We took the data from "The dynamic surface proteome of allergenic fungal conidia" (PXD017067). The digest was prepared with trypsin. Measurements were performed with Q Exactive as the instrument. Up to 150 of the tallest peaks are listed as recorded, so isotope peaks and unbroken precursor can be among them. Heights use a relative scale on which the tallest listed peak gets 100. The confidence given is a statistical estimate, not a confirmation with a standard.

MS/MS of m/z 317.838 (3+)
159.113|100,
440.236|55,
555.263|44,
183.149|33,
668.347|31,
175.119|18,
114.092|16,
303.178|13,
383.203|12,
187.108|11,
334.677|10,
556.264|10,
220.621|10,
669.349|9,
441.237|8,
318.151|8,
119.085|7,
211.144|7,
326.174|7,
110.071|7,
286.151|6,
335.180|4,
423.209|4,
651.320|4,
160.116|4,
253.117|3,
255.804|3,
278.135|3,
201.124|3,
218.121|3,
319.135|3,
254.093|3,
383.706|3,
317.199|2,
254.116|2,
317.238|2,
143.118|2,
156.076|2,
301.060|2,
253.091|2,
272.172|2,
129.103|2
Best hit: SVPLDHQR
Certainty: 99%
Modified residues: none
Chemical formula: C40H66N14O13
Calculated monoisotopic mass: 950.4934 Da
Backbone bonds with an ion: 6 of 7
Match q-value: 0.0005
Neutral mass: 950.492 Da
Specificity: one end was not made by the enzyme
Order not fixed by the main ion series: S1-V2
Interpreted peaks: 175.12 -> y1; 303.18 -> y2; 440.24 -> y3; 220.62 -> y3^2+; 555.26 -> y4; 278.14 -> y4^2+; 668.35 -> y5; 334.68 -> y5^2+; 383.20 -> y6^2+; 255.80 -> y6^3+; 187.11 -> b2; 286.15 -> y2-NH3; 423.21 -> y3-NH3; 651.32 -> y5-NH3; 159.11 -> a2; 183.15 -> int PL-CO; 211.14 -> int PL; 253.09 -> int DH; 110.07 -> immonium H; 160.12 -> a2 iso1; 335.18 -> y5^2+ iso1; 383.71 -> y6^2+ iso1; 441.24 -> y3 iso1; 556.26 -> y4 iso1; 669.35 -> y5 iso1